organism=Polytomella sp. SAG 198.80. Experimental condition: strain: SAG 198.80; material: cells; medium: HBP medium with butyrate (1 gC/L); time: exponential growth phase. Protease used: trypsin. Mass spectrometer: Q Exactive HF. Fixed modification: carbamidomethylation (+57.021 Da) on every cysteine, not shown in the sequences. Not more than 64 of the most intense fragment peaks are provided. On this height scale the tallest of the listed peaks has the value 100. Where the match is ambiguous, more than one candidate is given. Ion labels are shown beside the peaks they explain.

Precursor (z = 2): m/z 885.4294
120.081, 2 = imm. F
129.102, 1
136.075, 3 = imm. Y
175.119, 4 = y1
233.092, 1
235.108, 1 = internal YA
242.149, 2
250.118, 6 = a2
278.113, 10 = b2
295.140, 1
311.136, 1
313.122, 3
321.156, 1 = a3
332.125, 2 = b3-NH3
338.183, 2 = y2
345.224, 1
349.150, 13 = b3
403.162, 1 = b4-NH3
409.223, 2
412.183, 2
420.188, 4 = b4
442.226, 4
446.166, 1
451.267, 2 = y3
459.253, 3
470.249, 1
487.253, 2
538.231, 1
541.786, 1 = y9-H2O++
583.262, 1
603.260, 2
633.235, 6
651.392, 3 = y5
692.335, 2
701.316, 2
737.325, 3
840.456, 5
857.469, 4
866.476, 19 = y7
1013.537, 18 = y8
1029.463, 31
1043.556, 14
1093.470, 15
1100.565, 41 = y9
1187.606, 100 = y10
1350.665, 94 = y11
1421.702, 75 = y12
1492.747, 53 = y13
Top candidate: NYAAYSSFSQSLLYR
Probability correct: 0.99
Modifications: none | Molecular formula: C81H116N20O25 | Calculated monoisotopic mass: 1768.8420 Da | Error: +1.2 ppm | Share of listed intensity explained: 80% | Bonds covered: 11 of 14 | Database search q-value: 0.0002 | From protein: Small ribosomal subunit protein uS10 domain-containing protein (PPAR00522_LOCUS13514, A0A7S0V288) | Location: 512-526 | Order not fixed by the main ion series: N1-Y2, S9-Q10, S11-L12